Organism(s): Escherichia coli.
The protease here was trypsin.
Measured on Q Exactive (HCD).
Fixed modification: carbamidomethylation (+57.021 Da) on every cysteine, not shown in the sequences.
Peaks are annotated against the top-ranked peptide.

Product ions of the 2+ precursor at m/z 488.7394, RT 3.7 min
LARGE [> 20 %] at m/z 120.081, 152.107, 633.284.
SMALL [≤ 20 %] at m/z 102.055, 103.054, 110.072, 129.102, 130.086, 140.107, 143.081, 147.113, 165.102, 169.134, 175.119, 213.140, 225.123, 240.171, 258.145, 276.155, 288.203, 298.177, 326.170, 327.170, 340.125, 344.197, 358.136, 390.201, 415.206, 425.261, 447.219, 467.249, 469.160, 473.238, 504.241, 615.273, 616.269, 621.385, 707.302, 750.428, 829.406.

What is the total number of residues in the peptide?
8 residues long.

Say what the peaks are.
147.11: y_1 +K
276.16: y_2 +E
390.20: y_3 +N
447.22: y_4 +G
504.24: y_5 +G
633.28: y_6 +E
829.41: y_7 +K[Crotonyl]
415.21: y_7^2
344.20: b_2 +FK[Crotonyl]
473.24: b_3 +E
129.10: y_1-H2O
130.09: y_1-NH3
258.15: y_2-H2O
615.27: y_6-H2O
327.17: b_2-NH3
298.18: internal K[Crotonyl]E-CO
326.17: internal K[Crotonyl]E
358.14: internal EGGN
102.06: immonium E
120.08: immonium F

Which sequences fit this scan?
FK[Crotonyl]EGGNEK
Confidence in the match: firm, 99%
Not ruled out: none close